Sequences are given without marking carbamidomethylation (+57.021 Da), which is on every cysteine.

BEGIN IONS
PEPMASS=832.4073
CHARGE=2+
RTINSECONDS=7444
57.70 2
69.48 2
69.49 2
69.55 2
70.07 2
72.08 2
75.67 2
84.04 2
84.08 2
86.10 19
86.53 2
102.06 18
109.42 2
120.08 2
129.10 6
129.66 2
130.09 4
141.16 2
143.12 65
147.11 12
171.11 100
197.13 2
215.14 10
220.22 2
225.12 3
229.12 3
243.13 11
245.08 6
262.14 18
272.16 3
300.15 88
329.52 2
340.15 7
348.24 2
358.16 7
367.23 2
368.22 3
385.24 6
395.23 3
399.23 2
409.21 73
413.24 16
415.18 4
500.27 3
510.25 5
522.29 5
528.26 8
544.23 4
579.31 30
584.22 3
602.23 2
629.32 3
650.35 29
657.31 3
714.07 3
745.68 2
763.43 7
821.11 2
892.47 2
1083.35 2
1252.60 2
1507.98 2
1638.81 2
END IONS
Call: GLELDEDEIAGIFDK, firm
Modified residues: none; Explained intensity: 90%; Backbone bonds with an ion: 12 of 14; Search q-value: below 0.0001; Taxon: Cryptococcus neoformans; Neutral mass: 1662.800 Da
Assignments: b2 = 171.11; b3 = 300.15; y3 = 409.21; a2 = 143.12; y5 = 579.31; y6 = 650.35; Imm-L/I = 86.10; Imm-E = 102.06; y2 = 262.14; b4 = 413.24; y1 = 147.11; internal LE = 243.13; internal LE-CO = 215.14; b5 = 528.26; y7 = 763.43; internal ELD = 358.16; internal ELD-H2O = 340.15; a4 = 385.24; internal DE = 245.08; y1-H2O = 129.10; y4 = 522.29; b5-H2O = 510.25; y1-NH3 = 130.09; b6 = 657.31; a3 = 272.16; internal LE-H2O = 225.12; a5 = 500.27; b4-H2O = 395.23; a6 = 629.32; internal LD = 229.12; Imm-F = 120.08; Imm-E-H2O = 84.04; Imm-K-NH3 = 84.08

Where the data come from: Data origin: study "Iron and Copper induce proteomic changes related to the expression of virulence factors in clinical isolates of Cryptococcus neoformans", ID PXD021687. The sample was prepared from Cryptococcus neoformans VNI. Sample conditions: strain: clinical isolate 2807 (VNI); material: cytoplasmic protein extract of yeast cells; medium: minimal medium. The protease used was trypsin. The peptides were measured on Q Exactive HF.